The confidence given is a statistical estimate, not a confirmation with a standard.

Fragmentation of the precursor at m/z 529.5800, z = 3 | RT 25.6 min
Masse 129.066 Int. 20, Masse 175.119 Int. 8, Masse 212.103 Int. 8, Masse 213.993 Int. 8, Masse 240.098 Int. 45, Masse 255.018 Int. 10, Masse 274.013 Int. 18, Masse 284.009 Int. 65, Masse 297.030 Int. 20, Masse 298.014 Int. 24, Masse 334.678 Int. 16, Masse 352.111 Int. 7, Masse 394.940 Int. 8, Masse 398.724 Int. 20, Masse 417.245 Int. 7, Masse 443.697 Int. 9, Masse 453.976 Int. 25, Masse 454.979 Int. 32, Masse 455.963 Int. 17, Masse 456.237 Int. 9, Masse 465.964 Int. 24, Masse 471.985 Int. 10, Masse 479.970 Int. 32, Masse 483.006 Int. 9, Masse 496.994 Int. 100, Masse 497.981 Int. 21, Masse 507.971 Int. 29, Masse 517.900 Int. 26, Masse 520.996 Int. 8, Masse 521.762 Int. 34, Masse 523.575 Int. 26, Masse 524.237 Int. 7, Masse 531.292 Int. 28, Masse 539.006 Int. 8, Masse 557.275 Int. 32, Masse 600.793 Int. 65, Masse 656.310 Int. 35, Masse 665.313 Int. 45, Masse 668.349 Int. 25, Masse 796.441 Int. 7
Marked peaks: 175.12 is y1 +R, 417.25 is y3 +LE, 531.29 is y4 +N, 668.35 is y5 +H, 334.68 is y5²⁺, 796.44 is y6 +K, 398.72 is y6²⁺, 456.24 is y7²⁺ +D, 521.76 is y8²⁺ +M, 557.28 is y9²⁺ +A, 600.79 is y10²⁺ +S, 665.31 is y11²⁺ +E, 656.31 is y11-H2O²⁺, 240.10 is b2-H2O, 523.58 is prec-H2O³⁺
Top candidate: EQESAMDKHNLER, near certain
Mods: none; Error: +1.7 ppm; Cleavages seen: 10 of 12; From protein: General transcription factor 3C polypeptide 1 (GTF3C1, Q12789); Residues: 1077-1089; Order not fixed by the main ion series: E1-Q2, L11-E12

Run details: Taxonomy: Homo sapiens. The digest was prepared with trypsin. Fragmentation was done with HCD.